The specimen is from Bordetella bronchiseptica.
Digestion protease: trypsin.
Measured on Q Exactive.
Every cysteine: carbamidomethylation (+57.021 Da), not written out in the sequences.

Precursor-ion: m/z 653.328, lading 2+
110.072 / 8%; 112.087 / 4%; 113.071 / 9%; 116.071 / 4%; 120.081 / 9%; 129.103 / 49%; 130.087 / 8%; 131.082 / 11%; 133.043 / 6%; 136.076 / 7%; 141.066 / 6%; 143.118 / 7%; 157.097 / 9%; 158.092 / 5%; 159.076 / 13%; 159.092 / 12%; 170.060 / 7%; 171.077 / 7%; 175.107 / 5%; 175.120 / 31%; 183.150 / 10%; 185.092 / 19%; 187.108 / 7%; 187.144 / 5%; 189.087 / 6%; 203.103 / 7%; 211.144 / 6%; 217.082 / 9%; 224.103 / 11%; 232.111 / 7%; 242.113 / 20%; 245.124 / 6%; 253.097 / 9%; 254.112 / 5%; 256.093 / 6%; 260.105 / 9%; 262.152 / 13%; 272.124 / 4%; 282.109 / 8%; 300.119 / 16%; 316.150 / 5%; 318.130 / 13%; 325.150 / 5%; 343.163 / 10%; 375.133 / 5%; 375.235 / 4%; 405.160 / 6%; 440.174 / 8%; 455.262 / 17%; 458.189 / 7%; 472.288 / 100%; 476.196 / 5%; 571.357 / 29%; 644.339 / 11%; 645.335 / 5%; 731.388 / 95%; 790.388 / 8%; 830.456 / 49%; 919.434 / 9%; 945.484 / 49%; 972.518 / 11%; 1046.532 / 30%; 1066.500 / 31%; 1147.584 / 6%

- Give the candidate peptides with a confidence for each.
  ASTTDVCVPISR - secure, 99%

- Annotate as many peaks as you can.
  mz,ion
112.087,imm R-17
131.082,a2
133.043,imm C(cam)
141.066,b2-18
158.092,y1-17
159.076,b2
171.077,internal-ST-18
175.107,internal-TT-28
175.120,y1
183.150,internal-PI-28
185.092,internal-TT-18
189.087,internal-ST
203.103,internal-TT
211.144,internal-PI
217.082,internal-TD
232.111,internal-VC-28
242.113,b3-18
245.124,y2-17
260.105,internal-VC
262.152,y2
300.119,internal-TTD-18
316.150,internal-TDV
318.130,internal-TTD
343.163,b4-18
375.133,internal-DVC
375.235,y3
405.160,internal-STTD
455.262,y4-17
458.189,b5-18
472.288,y4
476.196,b5
571.357,y5
731.388,y6
830.456,y7
945.484,y8
1046.532,y9
1147.584,y10

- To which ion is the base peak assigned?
  The m/z 472.288 peak is y4, meaning the last 4 residues (PISR), charge 1+.